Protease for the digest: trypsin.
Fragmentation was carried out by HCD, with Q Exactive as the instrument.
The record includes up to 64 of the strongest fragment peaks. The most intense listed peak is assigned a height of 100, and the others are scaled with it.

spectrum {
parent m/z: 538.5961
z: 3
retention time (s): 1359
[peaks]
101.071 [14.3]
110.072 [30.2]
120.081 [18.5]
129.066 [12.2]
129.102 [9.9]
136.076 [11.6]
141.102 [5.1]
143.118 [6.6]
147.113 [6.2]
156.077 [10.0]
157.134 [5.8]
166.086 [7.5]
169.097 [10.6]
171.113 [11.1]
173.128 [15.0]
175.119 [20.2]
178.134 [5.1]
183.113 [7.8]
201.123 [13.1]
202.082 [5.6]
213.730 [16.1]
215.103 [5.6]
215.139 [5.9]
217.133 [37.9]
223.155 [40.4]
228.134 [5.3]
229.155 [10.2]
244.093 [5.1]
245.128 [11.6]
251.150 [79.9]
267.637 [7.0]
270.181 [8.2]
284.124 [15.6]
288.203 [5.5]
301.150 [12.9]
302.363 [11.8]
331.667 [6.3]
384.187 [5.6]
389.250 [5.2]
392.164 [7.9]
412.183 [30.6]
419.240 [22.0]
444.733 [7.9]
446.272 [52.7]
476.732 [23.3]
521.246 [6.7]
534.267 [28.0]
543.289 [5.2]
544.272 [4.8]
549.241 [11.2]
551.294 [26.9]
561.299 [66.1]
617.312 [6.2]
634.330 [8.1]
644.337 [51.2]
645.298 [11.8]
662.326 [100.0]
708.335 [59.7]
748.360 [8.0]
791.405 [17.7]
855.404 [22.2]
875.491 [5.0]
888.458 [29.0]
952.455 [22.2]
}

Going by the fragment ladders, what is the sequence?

The uncharged mass of the precursor at m/z 538.5961 (3+) is 1612.766 Da.

Reading the y ions from the C-terminus, with water plus a proton (19.018) as the start:
y1 175.119: +156.101 = R
y2 288.203: +113.084 = L/I
y3 389.250: +101.047 = T
y4 446.272: +57.022 = G
y5 561.299: +115.027 = possibly D
y6 708.335: +147.036 = M(+15.99)
y7 855.404: +147.069 = F
y8 952.455: +97.051 = P
What remains between the final y ion and the whole peptide (MH+)? 661.32 = residues left unassigned

b series, N-terminal end first, starting from the mass of a proton (1.007):
b2 251.150: +250.143 = perhaps H + L/I (order unknown)
b4 419.240: +168.090 = perhaps A + P (order unknown)
b5 534.267: +115.027 = D
b6 662.326: +128.059 = Q

That gives <250.143><168.090>DQPFM[Oxidation]<115.027>GTLR; these steps do not settle the rest. Each L may be isoleucine.

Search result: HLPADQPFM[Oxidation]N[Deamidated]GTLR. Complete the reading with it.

The gap of 250.143 is HL, calculated 250.143.
The gap of 168.090 is PA, calculated 168.090.
The gap of 115.027 is N[Deamidated], calculated 115.027.
The peptide's calculated mass is 1612.767 Da.

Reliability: 0.99
Fragment assignments: 662.326 = b(6), 251.150 = b(2), 561.299 = y(5), 708.335 = y(6), 446.272 = y(4), 644.337 = y(6)-CH4SO, 223.155 = a(2), 217.133 = PF-CO internal, 412.183 = PADQ internal, 110.072 = H immonium, 888.458 = y(8)-CH4SO, 534.267 = b(5), 476.732 = y(8)^2+, 855.404 = y(7), 952.455 = y(8), 419.240 = b(4), 175.119 = y(1), 120.081 = F immonium, 791.405 = y(7)-CH4SO, 284.124 = PAD internal, 101.071 = Q immonium, 645.298 = b(6)-NH3, 245.128 = PF internal, 169.097 = PA internal, 634.330 = a(6), 392.164 = PFM[Oxidation] internal, 444.733 = y(8)-CH4SO^2+, 267.637 = b(5)^2+, 331.667 = b(6)^2+, 215.139 = TL internal, 288.203 = y(2), 543.289 = y(5)-H2O, 389.250 = y(3), 244.093 = DQ internal, 141.102 = PA-CO internal, 544.272 = y(5)-NH3